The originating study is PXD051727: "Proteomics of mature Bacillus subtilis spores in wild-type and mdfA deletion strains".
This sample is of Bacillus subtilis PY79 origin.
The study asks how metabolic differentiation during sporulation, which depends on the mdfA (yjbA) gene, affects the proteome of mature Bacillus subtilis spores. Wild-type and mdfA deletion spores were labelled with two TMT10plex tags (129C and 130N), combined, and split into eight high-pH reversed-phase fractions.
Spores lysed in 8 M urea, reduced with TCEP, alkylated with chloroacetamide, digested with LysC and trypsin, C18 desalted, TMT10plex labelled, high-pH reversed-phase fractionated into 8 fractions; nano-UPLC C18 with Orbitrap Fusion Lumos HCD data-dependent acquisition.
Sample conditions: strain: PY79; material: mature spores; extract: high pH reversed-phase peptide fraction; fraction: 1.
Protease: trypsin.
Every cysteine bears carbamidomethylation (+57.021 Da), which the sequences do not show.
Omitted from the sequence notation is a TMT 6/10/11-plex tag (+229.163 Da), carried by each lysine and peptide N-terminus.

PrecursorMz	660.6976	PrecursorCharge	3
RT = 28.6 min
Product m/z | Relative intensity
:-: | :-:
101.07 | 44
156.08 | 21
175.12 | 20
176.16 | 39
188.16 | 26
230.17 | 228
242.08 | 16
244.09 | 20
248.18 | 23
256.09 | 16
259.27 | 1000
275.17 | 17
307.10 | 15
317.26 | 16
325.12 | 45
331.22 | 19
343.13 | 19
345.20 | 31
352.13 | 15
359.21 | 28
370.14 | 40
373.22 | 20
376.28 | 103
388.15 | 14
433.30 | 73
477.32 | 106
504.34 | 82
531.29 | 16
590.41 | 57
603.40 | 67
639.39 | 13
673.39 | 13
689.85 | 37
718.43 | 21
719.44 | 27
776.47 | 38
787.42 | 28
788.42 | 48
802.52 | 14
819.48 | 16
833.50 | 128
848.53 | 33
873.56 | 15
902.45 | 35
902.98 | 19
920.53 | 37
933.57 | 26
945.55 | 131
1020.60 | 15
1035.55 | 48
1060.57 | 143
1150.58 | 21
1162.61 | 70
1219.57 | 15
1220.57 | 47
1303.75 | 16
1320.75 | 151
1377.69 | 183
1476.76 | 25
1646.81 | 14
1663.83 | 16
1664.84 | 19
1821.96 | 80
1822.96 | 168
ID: ENKN(deam)DTTDVAGK (98%)
PTMs: deamidation on N4
Explained intensity: 31%
Cleavages seen: 10 of 11
Protein match: Uncharacterized protein YozQ (yozQ, Q7WY68)
Precursor neutral mass: 1979.071 Da
What each peak is: whole tag 230.17 | a1+ 331.22 | b1+ 359.21 | y1+ 376.28 | y2+ 433.30 | y3+ 504.34 | y4+ 603.40 | y5+ 718.43 | a3+ 802.52 | y6+ 819.48 | y7+ 920.53 | b4+ 945.55 | y8+ 1035.55 | b5+ 1060.57 | y9+ 1150.58 | b8+ 1377.69 | b9+ 1476.76